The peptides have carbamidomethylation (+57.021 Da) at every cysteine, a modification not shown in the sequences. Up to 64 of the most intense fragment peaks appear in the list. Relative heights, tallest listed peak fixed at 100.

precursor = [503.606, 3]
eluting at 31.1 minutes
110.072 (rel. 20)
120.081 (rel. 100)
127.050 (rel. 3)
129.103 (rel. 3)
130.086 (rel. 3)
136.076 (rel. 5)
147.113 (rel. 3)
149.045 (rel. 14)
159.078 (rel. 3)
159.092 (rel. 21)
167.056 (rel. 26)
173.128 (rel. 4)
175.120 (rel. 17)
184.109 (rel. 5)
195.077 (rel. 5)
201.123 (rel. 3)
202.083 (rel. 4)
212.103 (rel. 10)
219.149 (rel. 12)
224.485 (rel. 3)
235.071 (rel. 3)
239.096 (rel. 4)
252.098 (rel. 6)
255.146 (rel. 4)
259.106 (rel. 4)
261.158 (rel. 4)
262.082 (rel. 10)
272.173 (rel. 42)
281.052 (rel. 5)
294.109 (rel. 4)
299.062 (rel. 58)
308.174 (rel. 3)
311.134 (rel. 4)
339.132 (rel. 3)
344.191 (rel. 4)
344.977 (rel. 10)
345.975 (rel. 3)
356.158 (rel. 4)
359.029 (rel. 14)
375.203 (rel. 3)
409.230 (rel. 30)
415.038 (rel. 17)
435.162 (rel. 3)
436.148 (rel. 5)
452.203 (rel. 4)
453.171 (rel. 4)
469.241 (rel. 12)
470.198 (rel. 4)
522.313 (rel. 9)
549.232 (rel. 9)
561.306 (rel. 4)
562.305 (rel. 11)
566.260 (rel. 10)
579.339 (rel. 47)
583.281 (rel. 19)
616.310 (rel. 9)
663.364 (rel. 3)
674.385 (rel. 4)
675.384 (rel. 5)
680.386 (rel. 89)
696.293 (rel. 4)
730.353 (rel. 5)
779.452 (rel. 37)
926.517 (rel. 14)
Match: NPGSNLFVTGIHPR
Estimated confidence: secure, 99%
Calculated mass: 1507.7896 Da | Explained intensity: 67% | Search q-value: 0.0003 | Protein: RRM domain-containing protein (SMACR_04425, A0A8S8ZS41) | Position in protein: 71-84 | Measured neutral mass: 1507.796 Da
Peak identities: imm. H at 110.07, imm. F at 120.08, int TG at 159.08, int VT-CO at 173.13, y1+ at 175.12, a2+ at 184.11, b2-NH3+ at 195.08, int VT at 201.12, int SN at 202.08, b2+ at 212.10, b3-NH3+ at 252.10, y2-NH3+ at 255.15, int GSN at 259.11, int LF at 261.16, y2+ at 272.17, int GIH at 308.17, b4-NH3+ at 339.13, b4+ at 356.16, int NLF at 375.20, y3+ at 409.23, b5-NH3+ at 453.17, int PGSNL at 469.24, b5+ at 470.20, y4+ at 522.31, y5-NH3+ at 562.31, b6-NH3+ at 566.26, y5+ at 579.34, b6+ at 583.28, int PGSNLF at 616.31, y6-NH3+ at 663.36, y6+ at 680.39, b7+ at 730.35, y7+ at 779.45, y8+ at 926.52

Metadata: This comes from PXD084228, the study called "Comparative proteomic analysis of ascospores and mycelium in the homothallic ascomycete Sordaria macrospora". The sample is from Sordaria macrospora. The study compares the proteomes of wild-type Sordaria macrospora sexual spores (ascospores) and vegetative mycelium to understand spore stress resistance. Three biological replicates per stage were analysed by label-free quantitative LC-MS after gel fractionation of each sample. Conditions of this sample: genotype: wild type; medium: SWG medium. Peptides were generated by digestion with trypsin. Instrument = Q Exactive HF; fragmentation = HCD.